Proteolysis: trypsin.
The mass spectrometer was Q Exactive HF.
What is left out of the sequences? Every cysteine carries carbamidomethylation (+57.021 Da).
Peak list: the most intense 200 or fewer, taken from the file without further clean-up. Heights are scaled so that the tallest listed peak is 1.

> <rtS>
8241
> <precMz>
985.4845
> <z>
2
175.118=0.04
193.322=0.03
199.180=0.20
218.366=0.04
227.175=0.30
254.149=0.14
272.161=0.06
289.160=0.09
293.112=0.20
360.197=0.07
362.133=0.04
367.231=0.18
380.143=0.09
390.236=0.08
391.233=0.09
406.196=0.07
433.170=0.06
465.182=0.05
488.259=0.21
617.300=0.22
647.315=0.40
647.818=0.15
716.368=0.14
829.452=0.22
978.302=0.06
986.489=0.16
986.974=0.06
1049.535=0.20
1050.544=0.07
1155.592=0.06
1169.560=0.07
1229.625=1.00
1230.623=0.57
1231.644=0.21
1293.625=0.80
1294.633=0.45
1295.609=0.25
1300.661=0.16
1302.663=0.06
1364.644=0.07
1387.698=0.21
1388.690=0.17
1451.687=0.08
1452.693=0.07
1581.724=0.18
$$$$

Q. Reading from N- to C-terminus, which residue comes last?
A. Arginine [R].

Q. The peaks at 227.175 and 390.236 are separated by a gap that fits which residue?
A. Peak-to-peak difference 163.061; matches tyrosine (Y), residue mass 163.063.

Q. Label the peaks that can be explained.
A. 1229.625 -> y12-CH4SO | 1293.625 -> y12 | 1230.623 -> y12-CH4SO M+1 | 1294.633 -> y12 M+1 | 647.315 -> y12 2+ | 227.175 -> b2 | 829.452 -> y8 | 617.300 -> y6 | 488.259 -> y5 | 1387.698 -> y14-CH4SO | 199.180 -> a2 | 293.112 -> int(YE) | 1049.535 -> y10 | 1388.690 -> y14-CH4SO M+1 | 1300.661 -> y13-CH4SO | 647.818 -> y12 2+ M+1 | 716.368 -> y7 | 380.143 -> int(YES) | 289.160 -> y3 | 1451.687 -> y14 | 390.236 -> b3 | 360.197 -> y4 | 1050.544 -> y10 M+1 | 406.196 -> int(LYE) | 1452.693 -> y14 M+1 | 1364.644 -> y13 | 465.182 -> int(PM(ox)GY) | 362.133 -> int(YES-H2O) | 175.118 -> y1

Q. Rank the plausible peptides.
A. LLYESAPM(ox)GYLVEQAGGR (99%)